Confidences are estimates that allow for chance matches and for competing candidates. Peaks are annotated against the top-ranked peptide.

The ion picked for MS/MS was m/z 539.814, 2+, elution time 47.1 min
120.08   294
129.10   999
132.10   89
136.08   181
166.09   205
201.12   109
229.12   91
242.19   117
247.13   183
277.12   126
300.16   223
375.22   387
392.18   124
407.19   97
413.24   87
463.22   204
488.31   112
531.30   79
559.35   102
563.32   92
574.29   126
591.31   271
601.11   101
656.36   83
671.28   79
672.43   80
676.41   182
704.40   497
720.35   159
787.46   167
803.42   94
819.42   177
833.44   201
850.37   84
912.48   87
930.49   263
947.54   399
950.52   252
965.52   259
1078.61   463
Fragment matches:
- y1, 132.10
- y2, 247.13
- y3, 375.22
- y4, 488.31
- y5, 559.35
- y6, 672.43
- y7, 787.46
- y8, 950.52
- b3, 407.19
- b5, 591.31
- b6, 704.40
- y2-H2O, 229.12
- b5-NH3, 574.29
- b8-NH3, 930.49
- a5, 563.32
- a6, 676.41
- prec-NH3^2, 531.30
- prec, 1078.61
- int(IK), 242.19
- int(DLA), 300.16
- int(YDL), 392.18
- int(DLAI), 413.24
- int(YDLA), 463.22
- imm(Y), 136.08
Best candidate: KYDLAIKDL (prob. 0.99)
Modifications: none
Chemical formula: C50H83N11O15
Monoisotopic mass: 1077.6070 Da
Bond coverage: 8 of 8
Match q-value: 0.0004
Source protein: Neutrophil cytosol factor 2 (NCF2, P19878)
Precursor neutral mass: 1077.613 Da

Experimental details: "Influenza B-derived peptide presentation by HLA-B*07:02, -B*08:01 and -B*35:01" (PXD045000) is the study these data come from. In terms of species, the sample is from Homo sapiens. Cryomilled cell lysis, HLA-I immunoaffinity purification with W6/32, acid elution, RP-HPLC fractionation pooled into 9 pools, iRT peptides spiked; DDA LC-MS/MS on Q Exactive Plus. The sample: strain: C1R.B*35:01; material: B-lymphoblastoid cells; genotype: transfected with HLA-B*35:01; treatment: uninfected; extract: HLA class I peptides immunopurified with W6/32 antibody; fraction: pool 2. The spectra come from peptides that were not subjected to protease digestion.